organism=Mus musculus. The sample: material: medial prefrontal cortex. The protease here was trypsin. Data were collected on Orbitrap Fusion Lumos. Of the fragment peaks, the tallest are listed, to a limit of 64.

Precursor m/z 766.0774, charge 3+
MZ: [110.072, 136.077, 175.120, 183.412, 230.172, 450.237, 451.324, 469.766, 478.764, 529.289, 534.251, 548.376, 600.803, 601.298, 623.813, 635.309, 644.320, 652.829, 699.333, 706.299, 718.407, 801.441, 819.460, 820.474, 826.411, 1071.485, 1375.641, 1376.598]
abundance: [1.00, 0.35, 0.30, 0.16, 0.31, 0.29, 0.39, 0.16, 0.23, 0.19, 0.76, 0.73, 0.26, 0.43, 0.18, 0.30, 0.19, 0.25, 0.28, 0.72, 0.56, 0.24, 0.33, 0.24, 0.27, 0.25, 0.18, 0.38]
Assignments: 110.072 is immonium H, 548.376 is y2, 718.407 is b4, 451.324 is y1, 819.460 is b5, 635.309 is b9-H2O++, 699.333 is b10-H2O++, 600.803 is b8++, 801.441 is b5-H2O, 478.764 is b6++, 644.320 is b9++, 469.766 is b6-H2O++
Top candidate: [TMTpro]-GNLETHEDSQVFSPK[TMTpro] (almost certain, 99%)
Modified residues: a TMTpro tag on the N-terminus and a TMTpro tag on K15 | Formula: C88[13C]14H160N22[15N]4O33 | Error: +4.9 ppm | Protein match: Zinc finger CCCH domain-containing protein 13 (Zc3h13, E9Q784) | Taxon: Mus musculus | Observed mass: 2295.210 Da